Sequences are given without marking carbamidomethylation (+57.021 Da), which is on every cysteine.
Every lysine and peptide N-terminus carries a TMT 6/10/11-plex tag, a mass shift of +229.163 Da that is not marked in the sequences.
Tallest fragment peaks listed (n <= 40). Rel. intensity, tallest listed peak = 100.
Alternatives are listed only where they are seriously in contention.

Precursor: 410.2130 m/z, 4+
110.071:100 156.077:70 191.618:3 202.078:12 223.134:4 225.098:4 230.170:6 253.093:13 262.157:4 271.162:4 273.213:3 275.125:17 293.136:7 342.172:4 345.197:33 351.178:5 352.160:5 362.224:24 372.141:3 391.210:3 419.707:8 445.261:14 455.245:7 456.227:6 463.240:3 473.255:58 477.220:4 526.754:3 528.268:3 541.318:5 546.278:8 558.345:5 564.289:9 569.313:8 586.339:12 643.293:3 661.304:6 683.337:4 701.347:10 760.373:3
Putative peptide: DQLVDHHTAVHH
Reliability: very high
Modified residues: only the fixed ones; Elemental formula: C68[13C]4H109N22[15N]O21; Theoretical neutral mass: 1636.8273 Da; Mass error: -2.7 ppm; Matched intensity: 84%; Termini: one end was not made by the enzyme
Identified fragments:
- y1, 156.077
- y2, 293.136
- y4, 463.240
- y5, 564.289
- y6, 701.347
- y6^2+, 351.178
- y7^2+, 419.707
- y8^2+, 477.220
- y9^2+, 526.754
- b1, 345.197
- b2, 473.255
- b3, 586.339
- y2-H2O, 275.125
- y5-H2O, 546.278
- y6-H2O, 683.337
- y6-H2O^2+, 342.172
- b2-H2O, 455.245
- b2-NH3, 456.227
- b3-NH3, 569.313
- a2, 445.261
- a3, 558.345
- internal DH-CO, 225.098
- internal DH, 253.093
- internal VDH, 352.160
- H immonium, 110.071
- cleaved tag, 230.170

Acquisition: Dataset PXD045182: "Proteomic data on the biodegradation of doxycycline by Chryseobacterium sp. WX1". Species sampled: Chryseobacterium sp. P567. Recorded for this sample: strain: WX1; material: cells; time: 24 h; medium: doxycycline degradation medium. Enzyme used for proteolysis: trypsin. MS2 spectra: HCD, acquired on Orbitrap Exploris 480.